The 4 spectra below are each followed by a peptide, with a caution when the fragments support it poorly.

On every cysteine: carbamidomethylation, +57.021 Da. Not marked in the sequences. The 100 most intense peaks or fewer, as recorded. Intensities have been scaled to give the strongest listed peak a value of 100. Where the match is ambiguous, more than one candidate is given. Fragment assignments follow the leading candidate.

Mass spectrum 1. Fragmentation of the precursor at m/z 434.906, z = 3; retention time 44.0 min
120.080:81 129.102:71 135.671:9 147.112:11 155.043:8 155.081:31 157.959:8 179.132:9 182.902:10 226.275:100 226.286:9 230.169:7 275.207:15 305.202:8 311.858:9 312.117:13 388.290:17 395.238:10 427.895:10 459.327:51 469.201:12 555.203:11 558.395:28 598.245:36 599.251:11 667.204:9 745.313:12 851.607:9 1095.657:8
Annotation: 147.112 is y1 +K; 275.207 is y2 +K; 388.290 is y3 +L; 459.327 is y4 +A; 230.169 is y4(2+); 558.395 is y5 +V; 155.081 is b2 +AT(-18.01); 469.201 is b5 +AEN; 598.245 is b6 +E; 745.313 is b7 +F; 129.102 is y1-18; 120.080 is imm(F); 599.251 is b6 isotope
Candidate: AT(-18.01)AENEFVALKK
Estimated probability: 75%
Close rivals: ATAE(-18.01)NEFVALKK - 5%
The peaks do not settle the modification site.

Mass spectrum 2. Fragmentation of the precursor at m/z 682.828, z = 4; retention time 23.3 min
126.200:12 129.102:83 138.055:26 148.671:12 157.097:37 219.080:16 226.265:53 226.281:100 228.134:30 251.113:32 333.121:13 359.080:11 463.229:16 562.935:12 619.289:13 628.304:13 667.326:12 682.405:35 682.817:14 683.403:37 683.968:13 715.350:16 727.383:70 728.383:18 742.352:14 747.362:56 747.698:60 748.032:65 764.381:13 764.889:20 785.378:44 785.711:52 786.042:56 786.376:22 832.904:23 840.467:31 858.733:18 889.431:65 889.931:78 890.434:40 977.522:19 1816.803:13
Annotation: 727.383 is y7; 840.467 is y8 +I; 977.522 is y9 +H; 764.381 is y15(2+); 832.904 is y16(2+) +H; 889.431 is y17(2+) +P(+15.99); 747.362 is y21(3+); 785.378 is y22(3+) +N; 157.097 is b2 +GV; 228.134 is b3 +A; 667.326 is b7-18; 129.102 is a2; 219.080 is int. AM(+15.99); 251.113 is int. HP(+15.99); 333.121 is int. AM(+15.99)N; 463.229 is int. PVEH; 728.383 is y7 isotope; 747.698 is y21(3+) isotope; 748.032 is y21(3+) 2nd isotope; 764.889 is y15(2+) isotope; 785.711 is y22(3+) isotope; 786.042 is y22(3+) 2nd isotope; 786.376 is y22(3+) 3rd isotope; 889.931 is y17(2+) isotope; 890.434 is y17(2+) 2nd isotope
Candidate: GVAM(+15.99)NPVEHP(+15.99)HGGGNHQHIGHASTVR
Estimated probability: 25%
Close rivals: GVAM(+15.99)NPVEHPH(+15.99)GGGNHQHIGHASTVR - 5%
The peaks do not settle the modification site.

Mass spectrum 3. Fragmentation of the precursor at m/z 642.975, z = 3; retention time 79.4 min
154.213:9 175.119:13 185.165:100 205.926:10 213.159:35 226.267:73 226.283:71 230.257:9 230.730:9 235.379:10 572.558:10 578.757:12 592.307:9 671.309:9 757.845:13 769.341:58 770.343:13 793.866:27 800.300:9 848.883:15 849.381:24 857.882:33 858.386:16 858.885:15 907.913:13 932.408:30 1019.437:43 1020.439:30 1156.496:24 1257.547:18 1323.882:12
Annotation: 175.119 is y1 +R; 769.341 is y5; 932.408 is y6 +Y; 1019.437 is y7 +S; 1156.496 is y8 +H; 578.757 is y8(2+); 1257.547 is y9 +T; 757.845 is y12(2+) +GSL; 857.882 is y14(2+) +EA; 213.159 is b2 +LV; 848.883 is y14-18(2+); 185.165 is a2; 770.343 is y5 isotope; 849.381 is y14-18(2+) isotope; 858.386 is y14(2+) isotope; 858.885 is y14(2+) 2nd isotope; 1020.439 is y7 isotope
Candidate: LVEAGSLTHSYPFCW(+3.99)R
Estimated probability: 85%
Close rivals: n/a
Modified residues: oxidation to kynurenine on W15
Theoretical neutral mass: 1925.9094 Da
Explained intensity: 64%
Order not fixed by the main ion series: L1-V2, E3-A4, G5-L7, P12-W15

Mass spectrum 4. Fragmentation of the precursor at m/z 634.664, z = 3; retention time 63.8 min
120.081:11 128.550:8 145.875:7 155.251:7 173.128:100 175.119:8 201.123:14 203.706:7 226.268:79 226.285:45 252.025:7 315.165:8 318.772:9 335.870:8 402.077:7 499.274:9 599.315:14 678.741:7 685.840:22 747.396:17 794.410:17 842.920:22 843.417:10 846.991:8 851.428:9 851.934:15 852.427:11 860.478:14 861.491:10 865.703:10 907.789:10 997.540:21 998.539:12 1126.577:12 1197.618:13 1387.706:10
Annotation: 175.119 is y1 +R; 747.396 is y6; 860.478 is y7 +L; 997.540 is y8 +H; 499.274 is y8(2+); 1126.577 is y9 +E; 1197.618 is y10 +A; 599.315 is y10(2+); 1387.706 is y11 +W(+3.99); 794.410 is y13(2+) +TV; 851.428 is y14(2+) +N; 201.123 is b2 +SL; 315.165 is b3 +N; 685.840 is y11-17(2+); 842.920 is y14-17(2+); 173.128 is a2; 843.417 is y14-17(2+) isotope; 851.934 is y14(2+) isotope; 998.539 is y8 isotope
Candidate: SLNTVW(+3.99)AEHLSEEVKR
Estimated probability: 90%
Close rivals: n/a
Modified residues: oxidation to kynurenine on W6
Theoretical neutral mass: 1900.9643 Da
Explained intensity: 58%
Order not fixed by the main ion series: S1-L2, T4-V5, S11-K15

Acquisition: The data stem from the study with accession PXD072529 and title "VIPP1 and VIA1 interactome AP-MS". Species in the dataset: Synechocystis sp. PCC 6803 and Chlamydomonas reinhardtii. Recorded for this sample: extract: co-immunoprecipitation eluate, in-gel trypsin digest. The protein sample was treated with trypsin for digestion. Fragmentation mode: HCD.